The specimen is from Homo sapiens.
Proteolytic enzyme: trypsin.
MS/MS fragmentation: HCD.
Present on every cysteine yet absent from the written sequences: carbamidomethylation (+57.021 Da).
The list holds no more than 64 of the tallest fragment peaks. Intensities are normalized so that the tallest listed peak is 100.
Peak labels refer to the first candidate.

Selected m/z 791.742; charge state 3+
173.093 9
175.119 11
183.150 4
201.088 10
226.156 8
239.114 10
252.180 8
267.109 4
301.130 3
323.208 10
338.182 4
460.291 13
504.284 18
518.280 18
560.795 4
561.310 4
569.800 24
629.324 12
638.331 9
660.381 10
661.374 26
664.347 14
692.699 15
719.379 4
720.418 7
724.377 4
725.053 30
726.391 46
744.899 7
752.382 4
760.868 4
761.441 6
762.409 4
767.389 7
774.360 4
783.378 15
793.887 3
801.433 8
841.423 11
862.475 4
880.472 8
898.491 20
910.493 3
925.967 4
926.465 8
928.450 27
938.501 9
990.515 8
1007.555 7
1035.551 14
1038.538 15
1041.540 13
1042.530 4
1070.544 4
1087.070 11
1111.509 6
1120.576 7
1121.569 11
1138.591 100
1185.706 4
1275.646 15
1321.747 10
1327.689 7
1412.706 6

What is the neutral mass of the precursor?
Computed: 2372.204 Da. Method: (m/z − 1.00728) × 3.

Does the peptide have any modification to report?
No, there is none to report.

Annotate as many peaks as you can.
175.119 is y1+ | 460.291 is y4+ | 726.391 is y6+ | 841.423 is y7+ | 928.450 is y8+ | 1041.540 is y9+ | 1138.591 is y10+ | 569.800 is y10++ | 1275.646 is y11+ | 638.331 is y11++ | 1412.706 is y12+ | 925.967 is y16++ | 1038.538 is y18++ | 692.699 is y18+++ | 1087.070 is y19++ | 725.053 is y19+++ | 201.088 is b2+ | 1120.576 is y10-H2O+ | 1121.569 is y10-NH3+ | 560.795 is y10-H2O++ | 629.324 is y11-H2O++ | 173.093 is a2+ | 226.156 is int. PK | 239.114 is int. TH | 267.109 is int. HE | 323.208 is int. PPK | 338.182 is int. THV | 660.381 is int. PPKTHV | 926.465 is y16++ iso1

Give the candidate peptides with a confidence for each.
AEPPKTHVTHHPLSDHEATLR - 99%